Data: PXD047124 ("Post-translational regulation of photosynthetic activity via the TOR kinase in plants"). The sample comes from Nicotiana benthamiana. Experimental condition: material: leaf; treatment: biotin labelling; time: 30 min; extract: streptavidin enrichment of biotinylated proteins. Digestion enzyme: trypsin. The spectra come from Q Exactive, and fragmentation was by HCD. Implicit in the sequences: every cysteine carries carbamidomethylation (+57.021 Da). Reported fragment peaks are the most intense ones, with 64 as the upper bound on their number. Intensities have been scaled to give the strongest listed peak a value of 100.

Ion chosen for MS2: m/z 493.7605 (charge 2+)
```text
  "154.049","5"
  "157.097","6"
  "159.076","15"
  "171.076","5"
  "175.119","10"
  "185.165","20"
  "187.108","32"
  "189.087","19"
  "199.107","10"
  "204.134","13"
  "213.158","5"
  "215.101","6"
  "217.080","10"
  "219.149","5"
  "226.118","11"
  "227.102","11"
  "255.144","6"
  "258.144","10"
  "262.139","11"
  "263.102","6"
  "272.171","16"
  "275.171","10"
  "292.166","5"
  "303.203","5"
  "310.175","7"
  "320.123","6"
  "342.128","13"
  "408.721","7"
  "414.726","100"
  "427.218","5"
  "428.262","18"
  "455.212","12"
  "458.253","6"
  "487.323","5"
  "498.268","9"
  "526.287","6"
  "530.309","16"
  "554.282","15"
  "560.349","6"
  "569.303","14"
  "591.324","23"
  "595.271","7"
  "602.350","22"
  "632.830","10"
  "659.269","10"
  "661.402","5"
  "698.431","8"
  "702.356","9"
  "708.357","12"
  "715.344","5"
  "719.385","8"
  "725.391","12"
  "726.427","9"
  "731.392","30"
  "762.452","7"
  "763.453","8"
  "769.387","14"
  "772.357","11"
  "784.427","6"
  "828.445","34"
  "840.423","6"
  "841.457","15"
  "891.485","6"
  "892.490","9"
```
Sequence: ASPEDLVQK
Estimated probability: 0.99
Next best: none in contention
Modified residues: none; Intensity explained: 35%; Backbone bonds with an ion: 5 of 8; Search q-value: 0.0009; Neutral mass: 985.506 Da; Order not fixed by the main ion series: A1-S2, L6-V7, Q8-K9
Fragment assignments:
159.076,b2
258.144,y2-NH3
275.171,y2
342.128,internal-PED
414.726,y7^2
455.212,internal-PEDL
487.323,y4
554.282,internal-PEDLV
595.271,b6-H2O
602.350,y5
731.392,y6
828.445,y7